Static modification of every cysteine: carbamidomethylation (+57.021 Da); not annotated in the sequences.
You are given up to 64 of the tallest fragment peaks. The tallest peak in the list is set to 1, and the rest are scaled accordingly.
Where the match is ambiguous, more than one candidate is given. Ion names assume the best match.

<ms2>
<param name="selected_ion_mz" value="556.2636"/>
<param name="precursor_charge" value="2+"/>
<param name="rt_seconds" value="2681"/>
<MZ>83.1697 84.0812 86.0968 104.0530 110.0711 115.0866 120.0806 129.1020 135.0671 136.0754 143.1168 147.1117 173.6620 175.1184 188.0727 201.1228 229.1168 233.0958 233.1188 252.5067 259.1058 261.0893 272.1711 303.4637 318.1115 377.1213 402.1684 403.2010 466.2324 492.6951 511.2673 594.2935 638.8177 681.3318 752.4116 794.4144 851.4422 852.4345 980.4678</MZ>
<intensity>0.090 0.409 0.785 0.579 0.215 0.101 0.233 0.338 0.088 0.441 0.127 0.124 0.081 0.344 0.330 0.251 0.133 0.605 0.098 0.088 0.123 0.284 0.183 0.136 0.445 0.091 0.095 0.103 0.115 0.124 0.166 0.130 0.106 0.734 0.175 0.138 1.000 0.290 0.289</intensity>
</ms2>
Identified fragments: 175.12 (y1 +R), 466.23 (y3 +QY), 594.29 (y4 +Q), 681.33 (y5 +S), 794.41 (y6 +L), 851.44 (y7 +G), 980.47 (y8 +E), 261.09 (b2 +ME), 318.11 (b3 +G), 233.10 (a2), 201.12 (int LS), 86.10 (imm(L/I)), 104.05 (imm(M)), 136.08 (imm(Y))
Top candidate: MEGLSQQYR
Estimated confidence: 99%
Lower-ranked matches: none
PTMs: none | Elemental formula: C46H74N14O16S | Theoretical neutral mass: 1110.5128 Da | Error: -0.1 ppm | Intensity explained: 60% | Backbone bonds with an ion: 7 of 8 | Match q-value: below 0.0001 | Source protein: YcbU (BATR1942_19985, A0ABN3ZHE4) | Residues: 1-9 | Order taken from the database: Q7-Y8

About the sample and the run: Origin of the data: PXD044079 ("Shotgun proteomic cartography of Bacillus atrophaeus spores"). Taxonomy: Bacillus atrophaeus ATCC 9372. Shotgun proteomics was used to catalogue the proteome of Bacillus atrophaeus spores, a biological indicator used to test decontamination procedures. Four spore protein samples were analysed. Spore proteins briefly migrated on SDS-PAGE, excised as a single band, trypsin digested, and analysed by LC-MS/MS on a Q Exactive HF. Digestion enzyme: trypsin. MS instrument: Q Exactive HF.